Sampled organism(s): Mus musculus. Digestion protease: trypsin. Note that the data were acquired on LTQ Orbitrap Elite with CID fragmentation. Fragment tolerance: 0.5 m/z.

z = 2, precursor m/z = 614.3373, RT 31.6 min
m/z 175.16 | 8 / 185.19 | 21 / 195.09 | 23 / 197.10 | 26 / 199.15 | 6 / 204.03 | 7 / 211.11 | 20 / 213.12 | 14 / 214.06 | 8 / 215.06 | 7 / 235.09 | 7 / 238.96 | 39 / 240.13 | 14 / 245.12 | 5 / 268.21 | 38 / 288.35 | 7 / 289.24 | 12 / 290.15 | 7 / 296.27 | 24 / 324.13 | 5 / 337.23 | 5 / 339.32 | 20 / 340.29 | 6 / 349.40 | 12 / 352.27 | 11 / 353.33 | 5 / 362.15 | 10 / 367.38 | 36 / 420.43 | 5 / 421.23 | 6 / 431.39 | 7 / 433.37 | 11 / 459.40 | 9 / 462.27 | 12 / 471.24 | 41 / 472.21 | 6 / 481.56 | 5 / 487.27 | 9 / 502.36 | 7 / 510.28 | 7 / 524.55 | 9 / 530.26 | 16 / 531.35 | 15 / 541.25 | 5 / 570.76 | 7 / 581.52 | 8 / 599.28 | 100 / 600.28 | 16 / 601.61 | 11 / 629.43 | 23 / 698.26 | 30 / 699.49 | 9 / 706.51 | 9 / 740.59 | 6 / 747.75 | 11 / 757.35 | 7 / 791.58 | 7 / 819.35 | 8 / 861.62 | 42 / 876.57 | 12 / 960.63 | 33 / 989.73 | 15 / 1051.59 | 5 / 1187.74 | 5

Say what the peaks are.
b3 (268.21), a4 (339.32), b4-H2O (349.40), b4 (367.38), y7(2+) (431.39), b5 (530.26), y5-H2O (581.52), y5 (599.28), y5 isotope (600.28), b6 (629.43), y6 (698.26), y7 (861.62), y8 (960.63)

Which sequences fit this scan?
APVVYVPPEEK
Certainty: 0.99
Competing matches: none

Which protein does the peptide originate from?
Stabilizer of axonemal microtubules 1 (Saxo1, B1AXP3), residues 292 to 302.

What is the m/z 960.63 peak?
m/z 960.63 = y8; the last 8 residues (VYVPPEEK), charge 1+.

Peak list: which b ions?
b3, b4, b5 and b6.